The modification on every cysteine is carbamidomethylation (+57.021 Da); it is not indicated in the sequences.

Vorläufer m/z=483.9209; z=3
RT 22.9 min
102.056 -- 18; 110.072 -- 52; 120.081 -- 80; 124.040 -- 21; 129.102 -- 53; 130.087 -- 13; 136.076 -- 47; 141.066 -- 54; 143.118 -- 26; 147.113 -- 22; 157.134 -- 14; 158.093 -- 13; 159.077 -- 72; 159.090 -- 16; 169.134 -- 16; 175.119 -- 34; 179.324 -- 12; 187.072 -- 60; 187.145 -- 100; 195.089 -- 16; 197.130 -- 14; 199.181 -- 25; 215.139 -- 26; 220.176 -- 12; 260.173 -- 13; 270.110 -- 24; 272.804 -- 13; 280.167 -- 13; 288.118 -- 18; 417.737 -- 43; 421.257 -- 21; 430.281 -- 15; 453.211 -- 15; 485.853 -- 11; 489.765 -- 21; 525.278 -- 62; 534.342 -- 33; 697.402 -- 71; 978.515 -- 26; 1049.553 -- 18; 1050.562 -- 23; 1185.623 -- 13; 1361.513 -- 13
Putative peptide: GETIASGHYIFVR (0.99)
Chemical formula: C66H100N18O19
Theoretical neutral mass: 1448.7412 Da
Explained intensity: 70%
Species: Anncaliia algerae
Neutral mass: 1448.741 Da
Residues the ladder does not order: G1-E2, S6-G7, F11-V12
Fragment ions: [(102.056, "immonium E"), (110.072, "immonium H"), (120.081, "immonium F"), (136.076, "immonium Y"), (158.093, "y1-NH3"), (159.077, "a2"), (175.119, "y1"), (187.072, "b2"), (187.145, "int(TI-CO)"), (195.089, "int(GH)"), (197.130, "int(TI-H2O)"), (215.139, "int(TI)"), (270.110, "b3-H2O"), (288.118, "b3"), (417.737, "y6^2+"), (421.257, "y3"), (489.765, "y8^2+"), (525.278, "y9^2+"), (534.342, "y4"), (697.402, "y5"), (978.515, "y8"), (1049.553, "y9"), (1050.562, "y9 iso1")]

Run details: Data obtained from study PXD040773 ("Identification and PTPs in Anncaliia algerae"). The biological material was derived from Anncaliia algerae. Proteins were proteolysed with trypsin. Instrument: Q Exactive HF, HCD.